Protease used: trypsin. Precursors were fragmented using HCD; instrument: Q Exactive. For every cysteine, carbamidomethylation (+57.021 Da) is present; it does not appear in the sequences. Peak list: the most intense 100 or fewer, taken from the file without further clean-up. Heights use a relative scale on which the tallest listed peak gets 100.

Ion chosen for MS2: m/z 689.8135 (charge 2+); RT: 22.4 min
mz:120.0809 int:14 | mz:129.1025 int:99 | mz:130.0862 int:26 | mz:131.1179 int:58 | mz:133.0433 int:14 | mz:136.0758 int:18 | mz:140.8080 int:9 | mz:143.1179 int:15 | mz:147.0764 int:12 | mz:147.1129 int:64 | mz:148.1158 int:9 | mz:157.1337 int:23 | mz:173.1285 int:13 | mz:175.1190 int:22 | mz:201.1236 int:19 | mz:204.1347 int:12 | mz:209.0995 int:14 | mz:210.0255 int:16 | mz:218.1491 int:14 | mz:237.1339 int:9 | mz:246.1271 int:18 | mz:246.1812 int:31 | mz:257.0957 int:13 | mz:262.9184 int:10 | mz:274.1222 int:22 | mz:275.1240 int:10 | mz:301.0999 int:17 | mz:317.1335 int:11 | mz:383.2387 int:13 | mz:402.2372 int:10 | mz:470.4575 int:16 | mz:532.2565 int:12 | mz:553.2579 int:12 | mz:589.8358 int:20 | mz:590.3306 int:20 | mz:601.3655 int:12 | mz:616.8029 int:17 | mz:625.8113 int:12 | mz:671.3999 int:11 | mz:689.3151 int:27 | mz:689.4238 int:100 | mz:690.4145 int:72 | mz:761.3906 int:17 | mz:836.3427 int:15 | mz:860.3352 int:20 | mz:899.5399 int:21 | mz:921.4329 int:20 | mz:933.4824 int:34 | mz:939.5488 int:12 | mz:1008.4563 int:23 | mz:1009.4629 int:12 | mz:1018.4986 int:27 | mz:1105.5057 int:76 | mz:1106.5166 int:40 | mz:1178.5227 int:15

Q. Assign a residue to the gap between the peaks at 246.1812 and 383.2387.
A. Gap of 137.0575 observed, consistent with residue mass 137.0589 for histidine (H).

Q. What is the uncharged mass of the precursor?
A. Taking the proton mass 1.00728 off the m/z and then multiplying by 2 gives 1377.612 Da.

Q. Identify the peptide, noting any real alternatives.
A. {"ICPSCGASYHVK": "99%"}

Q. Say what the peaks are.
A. 147.1129 y1 | 246.1812 y2 | 383.2387 y3 | 761.3906 y7 | 921.4329 y8 | 1008.4563 y9 | 1105.5057 y10 | 553.2579 y10++ | 274.1222 b2 | 129.1025 y1-H2O | 130.0862 y1-NH3 | 246.1271 a2 | 133.0433 immonium C(cam) | 136.0758 immonium Y | 148.1158 y1 isotope | 275.1240 b2 isotope | 1009.4629 y9 isotope | 1106.5166 y10 isotope

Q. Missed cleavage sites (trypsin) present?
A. Zero missed sites.

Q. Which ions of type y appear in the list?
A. y1, y2, y3, y7, y8, y9 and y10.

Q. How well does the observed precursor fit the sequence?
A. The calculated m/z is 689.8157, so the error is -3.3 ppm.